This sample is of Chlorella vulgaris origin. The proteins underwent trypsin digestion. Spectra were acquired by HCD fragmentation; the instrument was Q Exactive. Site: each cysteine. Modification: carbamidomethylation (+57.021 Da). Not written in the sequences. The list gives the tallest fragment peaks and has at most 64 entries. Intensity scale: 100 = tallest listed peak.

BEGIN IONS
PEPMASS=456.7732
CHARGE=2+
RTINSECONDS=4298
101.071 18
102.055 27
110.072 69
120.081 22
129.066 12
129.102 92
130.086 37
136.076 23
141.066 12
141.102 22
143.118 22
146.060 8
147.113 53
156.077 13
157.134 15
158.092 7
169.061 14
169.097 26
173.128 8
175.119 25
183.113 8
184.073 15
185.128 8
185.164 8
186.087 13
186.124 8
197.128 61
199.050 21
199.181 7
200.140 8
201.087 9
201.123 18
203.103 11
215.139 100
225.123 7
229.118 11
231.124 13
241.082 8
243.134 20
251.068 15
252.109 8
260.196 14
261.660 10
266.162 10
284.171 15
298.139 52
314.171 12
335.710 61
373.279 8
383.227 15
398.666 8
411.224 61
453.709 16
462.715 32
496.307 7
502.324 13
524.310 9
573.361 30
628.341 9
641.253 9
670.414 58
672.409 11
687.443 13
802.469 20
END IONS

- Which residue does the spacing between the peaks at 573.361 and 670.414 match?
  Observed difference: 97.053. Matching residue: proline (P). Residue mass: 97.053.

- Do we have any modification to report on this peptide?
  No, nothing to report.

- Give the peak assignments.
  y1 +K at 147.113, y2 +I at 260.196, y3 +L at 373.279, y4 +E at 502.324, y5 +A at 573.361, y6 +P at 670.414, y6++ at 335.710, b2 +EL at 243.134, b4 +PA at 411.224, y1-H2O at 129.102, y1-NH3 at 130.086, b2-H2O at 225.123, a1 at 102.055, a2 at 215.139, a4 at 383.227, PAE internal at 298.139, AEL internal at 314.171, PAELI internal at 524.310

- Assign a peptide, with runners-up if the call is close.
  ELPAELIK (confidence 99%)

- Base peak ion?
  At m/z 215.139 the ion is a2, which denotes the first 2 residues (EL), charge 1+, minus CO.

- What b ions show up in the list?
  b2 and b4.

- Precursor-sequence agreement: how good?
  Expected m/z 456.7737; deviation -1.0 ppm.

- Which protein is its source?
  5-methyltetrahydropteroyltriglutamate--homocysteine S-methyltransferase (D9Q98_006405, A0A9D4TK58), residues 407 to 414.